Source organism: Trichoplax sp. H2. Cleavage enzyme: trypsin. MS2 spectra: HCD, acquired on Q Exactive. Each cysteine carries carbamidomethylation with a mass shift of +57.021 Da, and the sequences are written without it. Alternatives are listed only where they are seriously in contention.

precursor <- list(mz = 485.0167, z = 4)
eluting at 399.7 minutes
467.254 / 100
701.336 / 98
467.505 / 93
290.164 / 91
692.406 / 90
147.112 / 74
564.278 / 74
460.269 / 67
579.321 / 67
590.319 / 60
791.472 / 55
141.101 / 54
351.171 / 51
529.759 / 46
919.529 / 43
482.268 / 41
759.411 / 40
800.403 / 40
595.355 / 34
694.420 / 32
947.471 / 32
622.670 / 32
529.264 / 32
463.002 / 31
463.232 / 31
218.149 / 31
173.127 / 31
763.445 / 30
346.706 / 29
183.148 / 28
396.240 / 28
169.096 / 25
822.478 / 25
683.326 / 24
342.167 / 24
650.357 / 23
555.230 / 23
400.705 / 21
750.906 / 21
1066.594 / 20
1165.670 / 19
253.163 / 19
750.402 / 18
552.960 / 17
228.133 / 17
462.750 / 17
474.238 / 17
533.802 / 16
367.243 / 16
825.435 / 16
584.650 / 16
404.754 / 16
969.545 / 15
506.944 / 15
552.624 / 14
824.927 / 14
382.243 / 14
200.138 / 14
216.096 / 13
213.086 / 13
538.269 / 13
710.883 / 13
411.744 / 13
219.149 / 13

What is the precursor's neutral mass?
That works out to 1936.038 Da: (m/z − 1.00728) × 4.

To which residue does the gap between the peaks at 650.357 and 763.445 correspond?
For a gap of 113.088, the match is leucine or isoleucine (L/I), with residue mass 113.084.

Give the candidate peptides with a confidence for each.
APIRPDLVQFVHTNMAK (confidence 0.99)

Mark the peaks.
mz,ion
147.112,y1
218.149,y2
463.232,y4
564.278,y5
701.336,y6
351.171,y6²⁺
800.403,y7
400.705,y7²⁺
947.471,y8
474.238,y8²⁺
538.269,y9²⁺
552.624,y14³⁺
590.319,y15³⁺
622.670,y16³⁺
467.254,y16⁴⁺
169.096,b2
650.357,b6
763.445,b7
200.138,y2-H2O
683.326,y6-H2O
342.167,y6-H2O²⁺
529.264,y9-H2O²⁺
529.759,y9-NH3²⁺
141.101,a2
213.086,internal PD
216.096,internal TN
228.133,internal VQ
367.243,internal PIR
482.268,internal IRPD
579.321,internal PIRPD
692.406,internal PIRPDL
467.505,y16⁴⁺ 13C
552.960,y14³⁺ 13C